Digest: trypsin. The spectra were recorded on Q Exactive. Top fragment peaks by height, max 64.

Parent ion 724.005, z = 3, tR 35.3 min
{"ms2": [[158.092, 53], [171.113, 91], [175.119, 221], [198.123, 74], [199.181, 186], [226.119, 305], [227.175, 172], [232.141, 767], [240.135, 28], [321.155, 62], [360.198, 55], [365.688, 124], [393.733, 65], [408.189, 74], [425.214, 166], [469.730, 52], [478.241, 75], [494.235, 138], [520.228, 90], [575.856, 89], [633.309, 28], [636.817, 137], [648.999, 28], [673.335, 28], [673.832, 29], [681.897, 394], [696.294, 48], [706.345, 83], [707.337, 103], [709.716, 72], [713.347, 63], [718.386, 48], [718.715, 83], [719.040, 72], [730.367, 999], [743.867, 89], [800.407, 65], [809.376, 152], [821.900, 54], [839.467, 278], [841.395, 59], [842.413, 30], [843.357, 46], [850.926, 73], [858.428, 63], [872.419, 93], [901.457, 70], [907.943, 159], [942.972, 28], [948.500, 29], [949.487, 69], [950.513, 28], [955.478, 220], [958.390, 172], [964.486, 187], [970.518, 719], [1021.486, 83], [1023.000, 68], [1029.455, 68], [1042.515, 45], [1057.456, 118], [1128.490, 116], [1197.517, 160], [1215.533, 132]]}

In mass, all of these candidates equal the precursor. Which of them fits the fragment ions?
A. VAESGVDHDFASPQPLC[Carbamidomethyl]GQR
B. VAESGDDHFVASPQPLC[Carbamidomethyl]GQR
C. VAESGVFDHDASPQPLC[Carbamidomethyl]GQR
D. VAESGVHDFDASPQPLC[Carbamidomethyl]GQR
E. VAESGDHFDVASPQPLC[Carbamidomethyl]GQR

Answer: E
Matched b and y ion counts: 14 for A, 15 for B, 14 for C, 14 for D and 17 for E.

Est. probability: 99%
Peak annotations: 158.092 y(1)-NH3, 171.113 b(2), 175.119 y(1), 360.198 y(3), 365.688 y(6)^2, 469.730 y(8)-NH3^2, 478.241 y(8)^2, 520.228 y(4), 633.309 y(5), 696.294 b(7), 713.347 y(6)-NH3, 730.367 y(6), 841.395 y(7)-NH3, 843.357 b(8), 858.428 y(7), 955.478 y(8), 958.390 b(9), 1042.515 y(9), 1057.456 b(10), 1128.490 b(11), 1197.517 b(12)-H2O, 1215.533 b(12)